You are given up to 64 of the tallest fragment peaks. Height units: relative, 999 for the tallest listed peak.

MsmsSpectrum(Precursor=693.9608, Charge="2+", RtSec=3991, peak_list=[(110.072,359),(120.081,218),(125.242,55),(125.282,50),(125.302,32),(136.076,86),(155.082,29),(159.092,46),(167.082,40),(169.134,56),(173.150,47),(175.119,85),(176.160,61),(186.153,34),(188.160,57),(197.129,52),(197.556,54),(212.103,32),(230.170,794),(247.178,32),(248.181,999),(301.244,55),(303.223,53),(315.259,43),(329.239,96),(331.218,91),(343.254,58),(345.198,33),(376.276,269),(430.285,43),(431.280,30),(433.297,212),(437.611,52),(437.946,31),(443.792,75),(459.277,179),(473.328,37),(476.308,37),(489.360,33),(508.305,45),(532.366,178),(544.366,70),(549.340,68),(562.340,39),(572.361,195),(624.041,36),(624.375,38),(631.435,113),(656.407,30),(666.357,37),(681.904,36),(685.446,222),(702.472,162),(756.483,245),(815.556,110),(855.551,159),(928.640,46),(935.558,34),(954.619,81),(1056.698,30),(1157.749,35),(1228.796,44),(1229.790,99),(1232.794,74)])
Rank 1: [TMT6plex]-TQLLAVVGK[TMT6plex], probability 99%
PTMs: a TMT 6/10/11-plex tag on the N-terminus and a TMT 6/10/11-plex tag on K9
Formula: C58[13C]8H117N13[15N]2O16
Precursor mass error: +4.2 ppm
Share of listed intensity explained: 47%
Bonds covered: 8 of 8
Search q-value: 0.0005
Taxon: Gadus morhua
Residues the ladder does not order: none
Annotation: {"376.28": "y1", "433.30": "y2", "532.37": "y3", "631.44": "y4", "702.47": "y5", "815.56": "y6", "928.64": "y7", "1056.70": "y8", "331.22": "b1", "459.28": "b2", "572.36": "b3", "685.45": "b4", "756.48": "b5", "855.55": "b6", "954.62": "b7", "303.22": "a1", "431.28": "a2", "544.37": "a3", "230.17": "tag ion"}

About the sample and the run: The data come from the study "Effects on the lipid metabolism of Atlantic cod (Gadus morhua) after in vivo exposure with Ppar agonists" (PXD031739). The material is from Gadus morhua. Sample details: material: liver. Digestion protease: trypsin. Precursors were fragmented using HCD; instrument: Q Exactive.